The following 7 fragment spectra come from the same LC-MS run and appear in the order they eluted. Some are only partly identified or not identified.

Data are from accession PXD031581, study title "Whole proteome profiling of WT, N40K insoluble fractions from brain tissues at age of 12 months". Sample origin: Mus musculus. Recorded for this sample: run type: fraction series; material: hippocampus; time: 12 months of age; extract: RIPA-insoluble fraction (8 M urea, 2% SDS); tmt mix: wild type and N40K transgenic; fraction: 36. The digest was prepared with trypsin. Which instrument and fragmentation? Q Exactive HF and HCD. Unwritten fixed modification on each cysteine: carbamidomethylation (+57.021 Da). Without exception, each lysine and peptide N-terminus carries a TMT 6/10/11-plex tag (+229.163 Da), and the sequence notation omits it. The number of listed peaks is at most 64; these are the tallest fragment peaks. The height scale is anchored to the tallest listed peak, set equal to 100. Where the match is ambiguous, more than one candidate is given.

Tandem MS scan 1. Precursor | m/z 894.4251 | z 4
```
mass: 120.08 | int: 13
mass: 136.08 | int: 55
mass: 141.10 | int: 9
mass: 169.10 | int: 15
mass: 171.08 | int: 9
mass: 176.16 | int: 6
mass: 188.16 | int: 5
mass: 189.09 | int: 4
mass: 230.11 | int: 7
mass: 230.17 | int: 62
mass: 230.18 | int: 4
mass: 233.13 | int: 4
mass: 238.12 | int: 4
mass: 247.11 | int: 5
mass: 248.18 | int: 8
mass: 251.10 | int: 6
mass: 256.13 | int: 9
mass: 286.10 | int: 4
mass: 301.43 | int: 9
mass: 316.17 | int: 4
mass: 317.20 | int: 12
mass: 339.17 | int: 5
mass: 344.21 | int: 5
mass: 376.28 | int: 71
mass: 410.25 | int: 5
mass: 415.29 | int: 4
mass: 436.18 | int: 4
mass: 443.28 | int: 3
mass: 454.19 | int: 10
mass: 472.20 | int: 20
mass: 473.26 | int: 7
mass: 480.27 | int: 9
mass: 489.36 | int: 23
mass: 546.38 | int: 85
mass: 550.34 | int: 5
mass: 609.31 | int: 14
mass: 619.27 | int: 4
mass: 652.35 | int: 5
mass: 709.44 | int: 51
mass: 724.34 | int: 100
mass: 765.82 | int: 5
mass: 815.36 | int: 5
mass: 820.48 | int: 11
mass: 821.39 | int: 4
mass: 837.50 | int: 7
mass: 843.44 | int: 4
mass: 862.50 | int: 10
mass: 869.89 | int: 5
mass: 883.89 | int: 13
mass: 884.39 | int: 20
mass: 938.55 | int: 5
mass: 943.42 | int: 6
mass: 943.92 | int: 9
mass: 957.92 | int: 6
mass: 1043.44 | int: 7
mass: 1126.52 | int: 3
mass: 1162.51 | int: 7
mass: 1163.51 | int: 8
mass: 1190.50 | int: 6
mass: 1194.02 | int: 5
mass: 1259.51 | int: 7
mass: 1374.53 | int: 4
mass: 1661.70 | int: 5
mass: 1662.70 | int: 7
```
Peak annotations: 376.28 is y1 +K | 489.36 is y2 +L | 546.38 is y3 +G | 709.44 is y4 +Y | 837.50 is y5 +Q | 938.55 is y6 +T | 317.20 is b1 +S | 480.27 is b2 +Y | 609.31 is b3 +E | 724.34 is b4 +D | 821.39 is b5 +P | 1259.51 is b8 +YCD | 1374.53 is b9 +D | 765.82 is b10²⁺ +R | 815.36 is b11²⁺ +V | 883.89 is b12²⁺ +H | 820.48 is y5-NH3 | 141.10 is int(PA-CO) | 169.10 is int(PA) | 171.08 is int(ST-H2O) | 189.09 is int(ST) | 230.11 is int(TQ) | 238.12 is int(PAS-H2O) | 251.10 is int(YS) | 256.13 is int(PAS) | 316.17 is int(FPA) | 472.20 is int(PASTD) | 120.08 is immonium F | 136.08 is immonium Y | 230.17 is intact tag | 884.39 is b12²⁺ M+1
Candidates, best first:
1. SYEDPYCDDRVHFPASTDYSTQYGLK picked at isotope +2 - 0.99
Modifications: only the fixed ones
Molecular formula: C153[13C]8H232N36[15N]2O52S

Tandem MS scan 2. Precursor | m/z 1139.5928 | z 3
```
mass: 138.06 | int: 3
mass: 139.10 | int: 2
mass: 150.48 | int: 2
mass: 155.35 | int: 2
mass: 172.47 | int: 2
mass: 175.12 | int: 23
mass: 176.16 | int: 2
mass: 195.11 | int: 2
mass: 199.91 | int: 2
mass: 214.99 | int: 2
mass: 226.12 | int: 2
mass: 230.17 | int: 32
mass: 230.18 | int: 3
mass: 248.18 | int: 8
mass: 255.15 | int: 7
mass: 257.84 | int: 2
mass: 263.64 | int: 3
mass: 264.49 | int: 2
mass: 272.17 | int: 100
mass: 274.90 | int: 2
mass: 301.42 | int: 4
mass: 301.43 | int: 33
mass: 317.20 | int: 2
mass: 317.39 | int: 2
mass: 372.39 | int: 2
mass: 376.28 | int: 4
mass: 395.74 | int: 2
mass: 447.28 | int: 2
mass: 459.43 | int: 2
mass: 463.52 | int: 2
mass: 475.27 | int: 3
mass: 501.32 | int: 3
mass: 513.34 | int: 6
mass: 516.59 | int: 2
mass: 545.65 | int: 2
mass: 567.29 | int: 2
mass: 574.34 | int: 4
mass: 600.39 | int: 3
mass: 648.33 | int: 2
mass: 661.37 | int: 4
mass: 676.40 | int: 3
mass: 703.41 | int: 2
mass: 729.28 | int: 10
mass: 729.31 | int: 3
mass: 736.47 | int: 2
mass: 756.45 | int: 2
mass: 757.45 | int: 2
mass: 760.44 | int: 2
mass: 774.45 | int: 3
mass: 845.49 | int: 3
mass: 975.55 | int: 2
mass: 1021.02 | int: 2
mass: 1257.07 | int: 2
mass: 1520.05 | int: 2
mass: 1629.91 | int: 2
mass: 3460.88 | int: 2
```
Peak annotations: 175.12 is y1 +R | 272.17 is y2 +P | 317.20 is b1 +S | 475.27 is b3 +SA | 574.34 is b4 +V | 661.37 is b5 +S | 774.45 is b6 +L | 845.49 is b7 +A | 255.15 is y2-NH3 | 756.45 is b6-H2O | 447.28 is a3 | 226.12 is int(PQ) | 230.17 is intact tag | 757.45 is b6-H2O M+1
Candidates, best first:
1. SSAVSLAENGVM(+15.99)AEEKPVPQLNGSTGDPR picked at isotope +2 - 0.35
2. SSAVSLAEN(+0.98)GVM(+15.99)AEEKPVPQLNGSTGDPR picked at isotope +1 - 0.20
3. SSAVSLAENGVM(+15.99)AEEKPVPQLN(+0.98)GSTGDPR picked at isotope +1 - 0.15
4. SSAVSLAENGVMAEEKP(+15.99)VPQLNGSTGDPR picked at isotope +2 - 0.10
5. anything else - 0.20

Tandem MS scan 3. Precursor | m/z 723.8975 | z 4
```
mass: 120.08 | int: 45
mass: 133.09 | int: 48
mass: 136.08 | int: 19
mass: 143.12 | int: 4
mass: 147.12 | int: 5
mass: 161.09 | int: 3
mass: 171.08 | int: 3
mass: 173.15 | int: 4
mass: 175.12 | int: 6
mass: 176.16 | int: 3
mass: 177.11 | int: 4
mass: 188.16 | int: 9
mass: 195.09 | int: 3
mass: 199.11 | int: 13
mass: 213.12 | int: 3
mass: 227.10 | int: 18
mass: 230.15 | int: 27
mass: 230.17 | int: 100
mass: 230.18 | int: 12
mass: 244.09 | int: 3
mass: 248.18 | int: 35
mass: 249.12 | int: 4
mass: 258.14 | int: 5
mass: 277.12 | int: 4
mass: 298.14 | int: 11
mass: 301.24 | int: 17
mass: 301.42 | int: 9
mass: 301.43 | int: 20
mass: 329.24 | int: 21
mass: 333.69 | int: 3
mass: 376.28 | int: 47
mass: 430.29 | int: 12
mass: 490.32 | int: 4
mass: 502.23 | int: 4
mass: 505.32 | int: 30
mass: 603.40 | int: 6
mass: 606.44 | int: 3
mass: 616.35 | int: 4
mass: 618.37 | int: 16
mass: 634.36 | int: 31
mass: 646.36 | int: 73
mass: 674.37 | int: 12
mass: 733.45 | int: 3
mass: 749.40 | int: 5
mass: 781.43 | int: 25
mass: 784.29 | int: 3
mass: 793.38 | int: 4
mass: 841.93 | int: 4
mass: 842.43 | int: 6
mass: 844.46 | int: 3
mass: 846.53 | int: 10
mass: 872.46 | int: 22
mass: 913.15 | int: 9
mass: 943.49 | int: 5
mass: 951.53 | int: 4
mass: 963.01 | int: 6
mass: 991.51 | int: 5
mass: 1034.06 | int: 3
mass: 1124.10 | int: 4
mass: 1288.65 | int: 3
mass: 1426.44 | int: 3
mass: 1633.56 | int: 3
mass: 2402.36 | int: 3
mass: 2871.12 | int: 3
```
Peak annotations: 376.28 is y1 +K | 505.32 is y2 +E | 634.36 is y3 +E | 781.43 is y4 +F | 951.53 is y6 +GL | 749.40 is y17³⁺ | 329.24 is b1 +V | 430.29 is b2 +T | 646.36 is b4 +SE | 872.46 is b6 +PE | 943.49 is b7 +A | 616.35 is y3-H2O | 841.93 is b13-NH3²⁺ | 301.24 is a1 | 618.37 is a4 | 844.46 is a6 | 199.11 is int(EP-CO) | 227.10 is int(EP) | 249.12 is int(FE-CO) | 258.14 is int(AVS) | 277.12 is int(FE) | 298.14 is int(PEA) | 120.08 is immonium F | 230.17 is intact tag | 842.43 is b13-NH3²⁺ M+1
Candidates, best first:
1. VTSEPEAVSERREIQGLFEEK picked at isotope +1 - 0.95
Modifications: only the fixed ones
Molecular formula: C120[13C]8H209N31[15N]2O42

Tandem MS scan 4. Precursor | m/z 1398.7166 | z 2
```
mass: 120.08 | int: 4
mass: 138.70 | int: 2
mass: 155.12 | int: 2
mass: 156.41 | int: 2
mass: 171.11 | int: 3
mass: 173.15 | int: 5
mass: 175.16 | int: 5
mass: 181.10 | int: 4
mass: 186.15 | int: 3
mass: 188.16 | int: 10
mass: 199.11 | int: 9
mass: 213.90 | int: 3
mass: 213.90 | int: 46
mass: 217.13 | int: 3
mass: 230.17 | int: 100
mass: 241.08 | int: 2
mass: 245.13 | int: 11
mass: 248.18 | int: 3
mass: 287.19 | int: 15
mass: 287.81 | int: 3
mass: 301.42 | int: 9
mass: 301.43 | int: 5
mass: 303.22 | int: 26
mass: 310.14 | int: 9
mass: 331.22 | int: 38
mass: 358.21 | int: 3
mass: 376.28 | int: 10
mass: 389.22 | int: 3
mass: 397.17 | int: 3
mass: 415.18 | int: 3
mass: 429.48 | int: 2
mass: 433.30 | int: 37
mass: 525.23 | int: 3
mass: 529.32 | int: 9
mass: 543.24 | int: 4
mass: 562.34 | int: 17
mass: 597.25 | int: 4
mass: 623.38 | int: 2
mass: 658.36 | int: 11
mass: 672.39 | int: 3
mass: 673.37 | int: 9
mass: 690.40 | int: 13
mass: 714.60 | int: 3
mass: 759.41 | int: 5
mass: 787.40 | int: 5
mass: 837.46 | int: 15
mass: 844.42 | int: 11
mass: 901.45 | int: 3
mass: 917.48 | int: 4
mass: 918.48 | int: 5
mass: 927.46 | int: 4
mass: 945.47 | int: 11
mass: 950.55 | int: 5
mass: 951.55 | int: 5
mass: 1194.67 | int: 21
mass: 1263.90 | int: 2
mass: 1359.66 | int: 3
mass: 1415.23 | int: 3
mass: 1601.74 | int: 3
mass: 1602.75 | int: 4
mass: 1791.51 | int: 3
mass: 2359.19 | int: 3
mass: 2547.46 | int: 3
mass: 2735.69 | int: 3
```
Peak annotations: 376.28 is y1 +K | 433.30 is y2 +G | 562.34 is y3 +E | 690.40 is y4 +Q | 837.46 is y5 +F | 950.55 is y6 +L | 1194.67 is y8 +PF | 331.22 is b1 +T | 529.32 is b3 +PT | 658.36 is b4 +E | 787.40 is b5 +E | 844.42 is b6 +G | 945.47 is b7 +T | 1359.66 is b11 | 1601.74 is b13 +QN | 672.39 is y4-H2O | 673.37 is y4-NH3 | 927.46 is b7-H2O | 303.22 is a1 | 759.41 is a5 | 917.48 is a7 | 171.11 is int(PT-CO) | 181.10 is int(PT-H2O) | 199.11 is int(PT) | 217.13 is int(PF-CO) | 245.13 is int(PF) | 358.21 is int(PFL) | 389.22 is int(LFQ) | 415.18 is int(PTSE) | 543.24 is int(PTSEQ) | 120.08 is immonium F | 230.17 is intact tag | 918.48 is a7 M+1 | 951.55 is y6 M+1 | 1602.75 is b13 M+1
Candidates, best first:
1. TPTEEGTPTSEQNPFLFQEGK picked at isotope +1 - 0.98
Modifications: only the fixed ones
Molecular formula: C118[13C]8H193N27[15N]2O42

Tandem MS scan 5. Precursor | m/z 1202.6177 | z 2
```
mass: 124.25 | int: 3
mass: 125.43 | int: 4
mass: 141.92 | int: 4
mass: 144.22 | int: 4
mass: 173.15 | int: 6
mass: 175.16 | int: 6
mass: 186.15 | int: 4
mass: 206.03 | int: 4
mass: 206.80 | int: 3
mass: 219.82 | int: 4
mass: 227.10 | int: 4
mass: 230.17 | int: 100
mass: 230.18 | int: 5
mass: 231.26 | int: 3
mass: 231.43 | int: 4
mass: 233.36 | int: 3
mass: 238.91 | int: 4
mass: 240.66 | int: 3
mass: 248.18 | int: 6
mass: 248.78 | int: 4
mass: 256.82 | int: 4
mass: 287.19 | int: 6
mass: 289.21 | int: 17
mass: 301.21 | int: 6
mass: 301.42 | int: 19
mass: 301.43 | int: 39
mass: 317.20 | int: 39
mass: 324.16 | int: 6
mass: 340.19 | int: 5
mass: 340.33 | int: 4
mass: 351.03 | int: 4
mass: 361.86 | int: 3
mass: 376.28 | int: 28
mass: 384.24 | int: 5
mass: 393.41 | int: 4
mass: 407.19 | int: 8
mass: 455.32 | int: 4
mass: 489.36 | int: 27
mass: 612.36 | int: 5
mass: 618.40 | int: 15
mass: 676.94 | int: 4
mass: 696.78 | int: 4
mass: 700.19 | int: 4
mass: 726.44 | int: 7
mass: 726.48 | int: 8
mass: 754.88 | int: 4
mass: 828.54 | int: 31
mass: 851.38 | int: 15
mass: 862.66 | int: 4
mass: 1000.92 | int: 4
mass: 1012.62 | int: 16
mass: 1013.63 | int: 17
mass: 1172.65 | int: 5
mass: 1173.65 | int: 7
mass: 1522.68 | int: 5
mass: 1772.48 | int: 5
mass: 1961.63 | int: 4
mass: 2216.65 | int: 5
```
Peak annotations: 376.28 is y1 +K | 489.36 is y2 +L | 618.40 is y3 +E | 828.54 is y5 +PL | 1012.62 is y7 +PS | 1172.65 is y8 +C | 317.20 is b1 +S | 289.21 is a1 | 324.16 is int(PPE) | 340.19 is int(PLE) | 230.17 is intact tag | 1013.63 is y7 M+1 | 1173.65 is y8 M+1
Candidates, best first:
1. SPPEM(+15.99)LESDCPSPLELK picked at isotope +1 - 0.80
2. SP(+15.99)PEMLESDCPSPLELK picked at isotope +1 - 0.05
3. SPP(+15.99)EMLESDCPSPLELK picked at isotope +1 - 0.05
The doubt is over which residue is modified.

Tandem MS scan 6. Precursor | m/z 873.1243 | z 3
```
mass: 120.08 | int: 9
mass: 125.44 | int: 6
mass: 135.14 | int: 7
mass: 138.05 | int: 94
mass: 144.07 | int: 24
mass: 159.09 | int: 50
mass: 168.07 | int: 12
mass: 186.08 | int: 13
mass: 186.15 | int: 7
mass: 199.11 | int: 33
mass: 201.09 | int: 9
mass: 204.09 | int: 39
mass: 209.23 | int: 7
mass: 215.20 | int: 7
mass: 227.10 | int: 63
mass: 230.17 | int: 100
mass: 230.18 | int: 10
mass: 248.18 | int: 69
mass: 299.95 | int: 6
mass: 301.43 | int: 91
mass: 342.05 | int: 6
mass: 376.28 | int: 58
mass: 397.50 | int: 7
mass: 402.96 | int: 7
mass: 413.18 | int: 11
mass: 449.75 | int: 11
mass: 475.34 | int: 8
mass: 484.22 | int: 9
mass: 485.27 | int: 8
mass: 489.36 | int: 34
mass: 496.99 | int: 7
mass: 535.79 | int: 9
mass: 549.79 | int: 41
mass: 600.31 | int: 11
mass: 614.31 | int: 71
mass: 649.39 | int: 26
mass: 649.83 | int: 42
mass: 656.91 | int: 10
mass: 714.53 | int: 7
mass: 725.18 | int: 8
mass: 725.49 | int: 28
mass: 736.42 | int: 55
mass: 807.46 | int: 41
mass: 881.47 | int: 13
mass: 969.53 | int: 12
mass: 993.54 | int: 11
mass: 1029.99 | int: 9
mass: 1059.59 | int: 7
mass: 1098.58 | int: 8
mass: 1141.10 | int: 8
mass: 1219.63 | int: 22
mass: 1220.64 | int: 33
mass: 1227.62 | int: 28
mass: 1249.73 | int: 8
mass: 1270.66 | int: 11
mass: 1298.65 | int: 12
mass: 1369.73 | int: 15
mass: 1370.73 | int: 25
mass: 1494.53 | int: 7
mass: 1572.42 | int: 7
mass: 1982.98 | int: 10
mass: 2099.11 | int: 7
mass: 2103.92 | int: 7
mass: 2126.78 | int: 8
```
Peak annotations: 376.28 is y1 +K | 489.36 is y2 +L | 649.39 is y3 +C | 736.42 is y4 +S | 807.46 is y5 +A | 993.54 is y6 +W | 1219.63 is y8 +PE | 449.75 is b7²⁺ | 969.53 is b8 +A | 485.27 is b8²⁺ | 1098.58 is b9 +E | 549.79 is b9²⁺ | 1227.62 is b10 +E | 614.31 is b10²⁺ | 1298.65 is b11 +A | 649.83 is b11²⁺ | 881.47 is b7-NH3 | 1270.66 is a11 | 413.18 is int(PEW) | 484.22 is int(PEWA) | 159.09 is immonium W | 230.17 is intact tag | 1220.64 is y8 M+1
Candidates, best first:
1. DRASPAAAEEAVPEWASCLK picked at isotope +1 - 0.99
Modifications: only the fixed ones
Molecular formula: C108[13C]8H184N28[15N]2O36S

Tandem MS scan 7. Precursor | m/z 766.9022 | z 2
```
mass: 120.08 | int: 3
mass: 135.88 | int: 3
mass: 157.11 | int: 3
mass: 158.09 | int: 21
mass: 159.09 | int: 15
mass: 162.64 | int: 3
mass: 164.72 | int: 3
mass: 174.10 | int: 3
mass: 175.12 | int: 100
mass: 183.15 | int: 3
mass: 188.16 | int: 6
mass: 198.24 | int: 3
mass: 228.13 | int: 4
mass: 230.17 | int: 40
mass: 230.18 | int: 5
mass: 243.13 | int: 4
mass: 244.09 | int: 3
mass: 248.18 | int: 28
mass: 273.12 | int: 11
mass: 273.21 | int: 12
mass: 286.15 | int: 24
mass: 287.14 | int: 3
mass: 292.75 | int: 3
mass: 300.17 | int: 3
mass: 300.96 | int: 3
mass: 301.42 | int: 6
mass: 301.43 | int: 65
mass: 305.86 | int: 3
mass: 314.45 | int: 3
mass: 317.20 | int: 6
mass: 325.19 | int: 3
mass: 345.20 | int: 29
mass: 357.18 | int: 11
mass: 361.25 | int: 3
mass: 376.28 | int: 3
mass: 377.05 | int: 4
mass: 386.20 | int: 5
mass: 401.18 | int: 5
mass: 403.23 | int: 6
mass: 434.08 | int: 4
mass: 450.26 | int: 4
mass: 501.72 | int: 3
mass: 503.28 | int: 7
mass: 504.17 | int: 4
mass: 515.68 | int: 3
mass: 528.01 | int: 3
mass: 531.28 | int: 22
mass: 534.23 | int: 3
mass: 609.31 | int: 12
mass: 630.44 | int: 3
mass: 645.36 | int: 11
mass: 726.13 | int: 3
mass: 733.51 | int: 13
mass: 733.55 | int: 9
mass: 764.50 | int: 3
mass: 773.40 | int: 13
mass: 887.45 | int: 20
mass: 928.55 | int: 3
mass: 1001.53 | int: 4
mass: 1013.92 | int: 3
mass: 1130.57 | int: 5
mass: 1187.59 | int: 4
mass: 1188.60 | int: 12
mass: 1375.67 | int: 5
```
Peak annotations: 175.12 is y1 +R | 403.23 is y3 +ID | 645.36 is y5 +LE | 1001.53 is y8 +IEN | 345.20 is b1 +D | 531.28 is b2 +W | 773.40 is b4 +IE | 887.45 is b5 +N | 157.11 is y1-H2O | 158.09 is y1-NH3 | 273.12 is y2-NH3 | 386.20 is y3-NH3 | 317.20 is a1 | 503.28 is a2 | 228.13 is int(NL) | 243.13 is int(IE) | 244.09 is int(EN) | 300.17 is int(WI) | 357.18 is int(IEN) | 159.09 is immonium W | 230.17 is intact tag
Candidates, best first:
1. DWIENLEIDR picked at isotope +1 - 0.99
Modifications: only the fixed ones
Molecular formula: C65[13C]4H107N16[15N]O22